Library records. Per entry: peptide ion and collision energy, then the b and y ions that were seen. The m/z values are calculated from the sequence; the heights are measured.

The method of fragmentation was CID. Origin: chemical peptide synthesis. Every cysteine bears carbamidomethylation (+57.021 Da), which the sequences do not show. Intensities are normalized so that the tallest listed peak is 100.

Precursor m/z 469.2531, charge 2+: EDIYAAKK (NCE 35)
147.113=22 <y1>
209.145=3 <y4++>
245.077=31 <b2>
275.208=17 <y2>
290.676=5 <y5++>
346.245=24 <y3>
347.218=84 <y6++>
358.161=23 <b3>
396.200=22 <b7++>
404.732=44 <y7++>
417.282=74 <y4>
521.224=11 <b4>
580.345=100 <y5>
592.261=13 <b5>
663.298=27 <b6>
693.429=67 <y6>
791.393=20 <b7>
808.456=18 <y7>

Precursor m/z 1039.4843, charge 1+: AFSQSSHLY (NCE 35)
295.165=1 <y2>
306.145=1 <b3>
432.224=6 <y3>
434.203=1 <b4>
519.256=4 <y4>
521.235=1 <b5>
606.288=4 <y5>
608.267=1 <b6>
734.347=2 <y6>
745.326=33 <b7>
821.379=10 <y7>
858.410=100 <b8>
968.447=1 <y8>

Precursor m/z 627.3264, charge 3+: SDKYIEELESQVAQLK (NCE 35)
203.066=1 <b2>
260.197=19 <y2>
279.684=1 <y5++>
304.158=1 <b5++>
331.161=4 <b3>
343.713=1 <y6++>
368.679=1 <b6++>
387.229=10 <y7++>
388.255=41 <y3>
433.201=5 <b7++>
451.751=5 <y8++>
459.293=100 <y4>
489.743=16 <b8++>
494.225=2 <b4>
508.293=8 <y9++>
554.264=43 <b9++>
558.361=52 <y5>
572.814=6 <y10++>
597.780=22 <b10++>
607.309=15 <b5>
661.809=28 <b11++>
686.420=24 <y6>
693.877=1 <y12++>
711.343=92 <b12++>
736.351=11 <b6>
746.862=77 <b13++>
773.452=50 <y7>
775.409=3 <y13++>
810.891=71 <b14++>
865.394=29 <b7>
867.433=81 <b15++>
902.494=21 <y8>
978.478=17 <b8>
1015.578=1 <y9>
1107.520=11 <b9>
1144.621=1 <y10>
1194.552=2 <b10>
1322.611=1 <b11>
1492.717=1 <b13>

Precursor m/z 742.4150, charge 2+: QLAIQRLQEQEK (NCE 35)
242.150=14 <b2>
276.155=11 <y2>
313.187=26 <b3>
355.719=2 <b6++>
404.214=37 <y3>
412.261=5 <b7++>
426.271=9 <b4>
533.257=37 <y4>
540.812=4 <b9++>
554.330=4 <b5>
586.325=4 <y9++>
621.844=55 <y10++>
661.315=48 <y5>
669.362=40 <b11++>
678.386=51 <y11++>
710.431=93 <b6>
774.399=31 <y6>
823.515=21 <b7>
930.500=28 <y7>
951.573=48 <b8>
1058.559=39 <y8>
1080.616=100 <b9>
1171.643=22 <y9>
1208.675=35 <b10>
1242.680=27 <y10>
1337.717=48 <b11>
1355.764=14 <y11>

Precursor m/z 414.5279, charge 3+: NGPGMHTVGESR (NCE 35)
172.072=12 <b2>
175.119=2 <y1>
196.100=1 <y3++>
224.611=5 <y4++>
262.151=6 <y2>
269.124=2 <b3>
274.145=3 <y5++>
297.626=3 <b6++>
324.669=3 <y6++>
348.150=2 <b7++>
391.194=4 <y3>
393.199=12 <y7++>
426.195=1 <b9++>
448.215=47 <y4>
457.186=3 <b5>
458.719=19 <y8++>
487.230=30 <y9++>
490.716=4 <b10++>
534.232=1 <b11++>
535.756=100 <y10++>
547.283=3 <y5>
564.267=28 <y11++>
594.245=1 <b6>
648.331=1 <y6>
695.293=1 <b7>
794.361=1 <b8>

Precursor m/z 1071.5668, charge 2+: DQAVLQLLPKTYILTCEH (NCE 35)
315.130=3 <b3>
414.198=5 <b4>
445.150=4 <y3>
527.282=6 <b5>
546.198=11 <y4>
553.832=1 <b10++>
604.356=1 <b11++>
631.316=1 <y10++>
655.341=4 <b6>
659.282=11 <y5>
685.888=1 <b12++>
687.858=1 <y11++>
742.430=1 <b13++>
744.400=1 <y12++>
768.425=19 <b7>
772.366=6 <y6>
808.429=3 <y13++>
849.495=1 <b15++>
864.971=14 <y14++>
881.509=19 <b8>
914.505=7 <y15++>
929.511=1 <b16++>
935.429=6 <y7>
950.024=5 <y16++>
978.562=4 <b9>
994.032=2 <b17++>
1014.053=18 <y17++>
1036.477=10 <y8>
1106.657=12 <b10>
1164.572=3 <y9>
1207.704=3 <b11>
1261.625=100 <y10>
1370.768=3 <b12>
1374.709=29 <y11>
1483.852=6 <b13>
1487.793=13 <y12>
1596.936=3 <b14>
1615.851=4 <y13>
1697.984=2 <b15>
1728.935=5 <y14>
1828.004=1 <y15>
1858.014=1 <b16>
1899.041=1 <y16>
1987.057=6 <b17>

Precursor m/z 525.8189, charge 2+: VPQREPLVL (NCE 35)
197.128=1 <b2>
231.170=7 <y2>
241.148=1 <b4++>
305.669=1 <b5++>
325.187=1 <b3>
344.254=1 <y3>
354.195=1 <b6++>
363.729=1 <y6++>
410.737=52 <b7++>
427.758=1 <y7++>
441.307=5 <y4>
460.272=100 <b8++>
476.285=46 <y8++>
481.288=2 <b4>
570.350=1 <y5>
610.331=8 <b5>
707.383=1 <b6>
726.451=2 <y6>
820.468=27 <b7>
854.509=4 <y7>
919.536=5 <b8>
951.562=1 <y8>